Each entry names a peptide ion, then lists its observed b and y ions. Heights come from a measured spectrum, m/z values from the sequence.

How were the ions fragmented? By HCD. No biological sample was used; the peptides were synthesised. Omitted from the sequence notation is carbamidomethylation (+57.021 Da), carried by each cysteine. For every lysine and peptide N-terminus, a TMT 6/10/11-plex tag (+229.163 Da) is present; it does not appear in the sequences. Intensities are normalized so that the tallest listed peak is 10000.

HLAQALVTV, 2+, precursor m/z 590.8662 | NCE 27
962.598, 1801 [b7]
863.530, 2200 [b6]
750.446, 1300 [b5]
679.409, 400 [b4]
551.350, 300 [b3]
532.327, 1700 [b8++]
481.803, 2700 [b7++]
480.313, 100 [b2]
432.269, 8701 [b6++]
375.727, 10000 [b5++]
367.229, 100 [b1]
340.208, 1300 [b4++]
318.202, 400 [y3]
219.134, 2600 [y2]

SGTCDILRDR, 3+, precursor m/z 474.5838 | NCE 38
863.413, 200 [b6]
750.329, 3201 [b5]
672.415, 100 [y5]
635.302, 600 [b4]
624.316, 1300 [b9++]
566.803, 400 [b8++]
559.331, 100 [y4]
553.275, 500 [y9++]
524.764, 100 [y8++]
446.247, 100 [y3]
394.225, 300 [y6++]
374.224, 1200 [b2]
336.711, 10000 [y5++]
317.202, 500 [b1]
290.146, 1000 [y2]
280.169, 600 [y4++]
223.627, 200 [y3++]
175.119, 7900 [y1]

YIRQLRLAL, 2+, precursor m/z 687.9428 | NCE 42
1172.747, 690 [b7]
903.561, 2585 [b5]
869.568, 862 [y7]
790.477, 862 [b4]
713.467, 3276 [y6]
662.419, 3794 [b3]
622.395, 3103 [b8++]
586.877, 2069 [b7++]
585.408, 1897 [y5]
530.335, 8965 [b6++]
506.318, 5864 [b2]
491.830, 1035 [y8++]
472.324, 2413 [y4]
452.284, 517 [b5++]
435.288, 1035 [y7++]
395.742, 1035 [b4++]
393.234, 10000 [b1]
316.223, 517 [y3]
203.139, 2932 [y2]
132.102, 1379 [y1]

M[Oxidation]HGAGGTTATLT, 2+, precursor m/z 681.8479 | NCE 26
1029.499, 909 [b9]
958.461, 909 [b8]
857.414, 909 [b7]
664.351, 4773 [y7]
642.323, 1364 [b4]
622.319, 2954 [b11++]
565.777, 10000 [b10++]
515.253, 5684 [b9++]
479.734, 1818 [b8++]
429.210, 682 [b7++]
233.150, 909 [y2]

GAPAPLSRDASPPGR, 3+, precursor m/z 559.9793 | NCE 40
942.475, 215 [y9]
823.488, 215 [b7]
752.409, 1505 [b14++]
736.456, 968 [b6]
723.899, 538 [b13++]
699.342, 2258 [y7]
696.373, 753 [y14++]
675.372, 538 [b12++]
660.855, 2258 [y13++]
626.846, 5806 [b11++]
584.315, 4302 [y6]
583.330, 1613 [b10++]
576.810, 645 [y11++]
547.811, 2043 [b9++]
526.319, 10000 [b4]
513.278, 2151 [y5]
490.298, 753 [b8++]
471.741, 107 [y9++]
455.282, 645 [b3]
428.225, 323 [y8++]
426.246, 3440 [y4]
358.229, 4194 [b2]
329.193, 1505 [y3]
287.192, 1290 [b1]
232.140, 430 [y2]
213.627, 215 [y4++]
175.119, 9785 [y1]